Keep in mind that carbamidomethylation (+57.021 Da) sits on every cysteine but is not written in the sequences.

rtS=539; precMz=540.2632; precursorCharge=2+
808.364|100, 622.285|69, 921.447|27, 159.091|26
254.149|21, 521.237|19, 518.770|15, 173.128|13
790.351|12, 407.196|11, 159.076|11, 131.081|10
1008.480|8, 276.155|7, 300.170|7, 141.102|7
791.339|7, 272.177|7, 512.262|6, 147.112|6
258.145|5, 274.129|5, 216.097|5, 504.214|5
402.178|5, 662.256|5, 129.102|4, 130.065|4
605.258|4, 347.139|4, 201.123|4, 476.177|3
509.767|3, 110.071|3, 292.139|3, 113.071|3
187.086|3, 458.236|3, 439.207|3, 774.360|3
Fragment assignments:
  129.102 y(1)-H2O+
  131.081 a(2)+
  147.112 y(1)+
  159.076 b(2)+
  159.091 W immonium
  173.128 internal SL-CO
  201.123 internal SL
  216.097 internal TN
  254.149 b(3)-H2O+
  258.145 y(2)-H2O+
  272.177 internal LW-CO
  276.155 y(2)+
  300.170 internal LW
  347.139 internal TNM
  402.178 internal WTN
  407.196 y(3)+
  458.236 b(4)+
  476.177 internal TNME
  504.214 y(4)-NH3+
  521.237 y(4)+
  605.258 y(5)-NH3+
  622.285 y(5)+
  790.351 y(6)-H2O+
  791.339 y(6)-NH3+
  808.364 y(6)+
  921.447 y(7)+
  1008.480 y(8)+
Ranking: {"ASLWTNMEK": 0.99}
Modifications: none | Chemical formula: C47H74N12O15S | Theoretical neutral mass: 1078.5117 Da | Explained intensity: 86% | Measured neutral mass: 1078.512 Da

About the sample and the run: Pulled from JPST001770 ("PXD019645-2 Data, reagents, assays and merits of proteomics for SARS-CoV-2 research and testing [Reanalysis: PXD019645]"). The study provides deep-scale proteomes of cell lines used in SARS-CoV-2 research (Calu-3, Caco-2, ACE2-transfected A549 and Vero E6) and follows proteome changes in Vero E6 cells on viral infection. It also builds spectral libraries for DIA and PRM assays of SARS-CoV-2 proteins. Cleaved with trypsin. Acquisition instrument: Orbitrap Fusion Lumos.